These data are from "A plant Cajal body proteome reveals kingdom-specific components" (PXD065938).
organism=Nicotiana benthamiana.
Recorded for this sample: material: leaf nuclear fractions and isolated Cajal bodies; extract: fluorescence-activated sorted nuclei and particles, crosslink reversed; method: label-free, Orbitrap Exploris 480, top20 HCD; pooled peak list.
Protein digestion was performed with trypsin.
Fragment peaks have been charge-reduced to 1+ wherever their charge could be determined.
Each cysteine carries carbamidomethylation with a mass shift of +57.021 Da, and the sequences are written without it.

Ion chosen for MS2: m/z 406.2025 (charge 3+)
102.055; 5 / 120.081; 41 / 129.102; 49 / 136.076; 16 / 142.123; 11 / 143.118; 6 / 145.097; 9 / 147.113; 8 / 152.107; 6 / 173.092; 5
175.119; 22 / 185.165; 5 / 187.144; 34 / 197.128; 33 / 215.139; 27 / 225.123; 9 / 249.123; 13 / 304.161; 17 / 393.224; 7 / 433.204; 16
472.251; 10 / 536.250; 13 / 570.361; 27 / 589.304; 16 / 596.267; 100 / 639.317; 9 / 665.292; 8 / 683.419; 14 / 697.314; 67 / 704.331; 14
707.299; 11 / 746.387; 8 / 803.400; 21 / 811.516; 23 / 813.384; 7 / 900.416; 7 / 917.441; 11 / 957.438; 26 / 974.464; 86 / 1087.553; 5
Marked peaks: 175.119 is y1 +R; 589.304 is y4 +EER; 704.331 is y5 +D; 803.400 is y6 +V; 917.441 is y7 +N; 974.464 is y8 +G; 1087.553 is y9 +L; 900.416 is y7-NH3; 957.438 is y8-NH3; 225.123 is b2-H2O; 102.055 is a1; 215.139 is a2
Best hit: ELGNVDEERR (prob. 0.99)
PTMs: none
Chemical formula: C48H81N17O20
Monoisotopic mass: 1215.5844 Da
Error: +1.1 ppm
Intensity explained: 30%
Bond coverage: 7 of 9
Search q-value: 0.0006
Order not fixed by the main ion series: E7-R9